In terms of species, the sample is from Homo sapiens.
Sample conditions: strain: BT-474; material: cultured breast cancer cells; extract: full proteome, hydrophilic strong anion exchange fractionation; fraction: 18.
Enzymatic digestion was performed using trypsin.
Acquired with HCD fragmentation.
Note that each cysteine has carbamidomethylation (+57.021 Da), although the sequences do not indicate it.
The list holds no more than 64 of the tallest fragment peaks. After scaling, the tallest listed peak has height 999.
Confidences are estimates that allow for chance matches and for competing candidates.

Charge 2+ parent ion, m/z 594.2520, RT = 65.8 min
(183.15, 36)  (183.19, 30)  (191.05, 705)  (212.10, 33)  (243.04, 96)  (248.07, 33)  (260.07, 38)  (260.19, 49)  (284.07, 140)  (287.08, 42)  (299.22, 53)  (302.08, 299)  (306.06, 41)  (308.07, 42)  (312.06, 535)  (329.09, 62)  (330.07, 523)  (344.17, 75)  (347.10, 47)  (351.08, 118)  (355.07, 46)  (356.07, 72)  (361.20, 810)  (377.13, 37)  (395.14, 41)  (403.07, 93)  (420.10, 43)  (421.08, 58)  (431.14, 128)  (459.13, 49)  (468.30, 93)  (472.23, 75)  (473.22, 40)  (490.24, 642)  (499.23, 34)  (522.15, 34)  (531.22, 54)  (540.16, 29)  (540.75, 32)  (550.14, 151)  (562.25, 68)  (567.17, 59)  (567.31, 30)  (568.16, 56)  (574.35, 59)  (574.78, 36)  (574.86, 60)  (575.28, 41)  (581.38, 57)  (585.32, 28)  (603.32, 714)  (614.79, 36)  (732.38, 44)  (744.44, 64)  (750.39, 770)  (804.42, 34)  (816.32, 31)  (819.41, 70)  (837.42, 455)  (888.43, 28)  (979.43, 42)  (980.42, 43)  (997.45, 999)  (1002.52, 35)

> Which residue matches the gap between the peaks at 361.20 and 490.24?
The distance between the peaks is 129.04, which fits the residue mass of glutamate (E), 129.04.

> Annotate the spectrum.
y2 361.20; y3 490.24; y4 603.32; y5 750.39; y6 837.42; y7 997.45; y7 2+ 499.23; b1 191.05; b2 351.08; y2-NH3 344.17; y3-H2O 472.23; y3-NH3 473.22; y5-H2O 732.38; y6-H2O 819.41; y7-NH3 980.42; b2-CH4SO 287.08; b3-H2O 420.10; b4-H2O 567.17; p-CH4SO 2+ 562.25; CS internal 248.07; CSF-H2O internal 377.13; CSF internal 395.14

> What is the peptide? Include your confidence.
[Carbamyl]-M[Oxidation]CSFLEWR
Certainty: very high, 99%

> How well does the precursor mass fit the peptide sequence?
The mass error is -0.4 ppm, as the calculated m/z is 594.2523.